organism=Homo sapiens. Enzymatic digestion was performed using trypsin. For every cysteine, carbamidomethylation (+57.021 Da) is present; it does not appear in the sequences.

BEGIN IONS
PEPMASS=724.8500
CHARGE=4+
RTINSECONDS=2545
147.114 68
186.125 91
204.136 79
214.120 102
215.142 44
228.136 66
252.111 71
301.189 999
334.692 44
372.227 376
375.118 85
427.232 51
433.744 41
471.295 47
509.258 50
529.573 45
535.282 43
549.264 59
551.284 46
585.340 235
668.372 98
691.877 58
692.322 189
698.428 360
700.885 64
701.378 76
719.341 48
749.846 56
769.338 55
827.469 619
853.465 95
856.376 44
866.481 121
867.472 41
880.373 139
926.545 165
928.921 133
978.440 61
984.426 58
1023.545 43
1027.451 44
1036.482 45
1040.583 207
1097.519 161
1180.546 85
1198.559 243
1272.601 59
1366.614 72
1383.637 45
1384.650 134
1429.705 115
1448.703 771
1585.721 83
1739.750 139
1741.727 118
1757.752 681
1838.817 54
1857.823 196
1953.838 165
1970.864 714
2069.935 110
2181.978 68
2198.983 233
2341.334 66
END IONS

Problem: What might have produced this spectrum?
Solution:
1) NHKEEMSQLTGQN[Deamidated]SGDVNVEINVAPGK - 95%

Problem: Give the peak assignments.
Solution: 147.114 [y1] | 186.125 [y2-H2O] | 204.136 [y2] | 214.120 [internal VN] | 215.142 [internal LT] | 228.136 [internal IN] | 252.111 [b2] | 301.189 [y3] | 372.227 [y4] | 375.118 [internal N[Deamidated]SGD] | 471.295 [y5] | 509.258 [b4] | 549.264 [b9²⁺] | 585.340 [y6] | 692.322 [b12²⁺] | 698.428 [y7] | 749.846 [b13²⁺] | 769.338 [b6] | 827.469 [y8] | 856.376 [b7] | 926.545 [y9] | 928.921 [b17²⁺] | 984.426 [b8] | 1023.545 [y10-NH3] | 1040.583 [y10] | 1097.519 [b9] | 1180.546 [b10-H2O] | 1198.559 [b10] | 1366.614 [b12-NH3] | 1383.637 [b12] | 1448.703 [parent²⁺] | 1585.721 [b14] | 1739.750 [b16-H2O] | 1757.752 [b16] | 1838.817 [b17-H2O] | 1953.838 [b18-NH3] | 1970.864 [b18] | 2069.935 [b19] | 2181.978 [b20-NH3] | 2198.983 [b20]

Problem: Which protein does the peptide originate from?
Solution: Keratin, type I cytoskeletal 9 (KRT9, P35527), residues 291 to 317.

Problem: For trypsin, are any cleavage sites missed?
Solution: Yes, 1: after K3.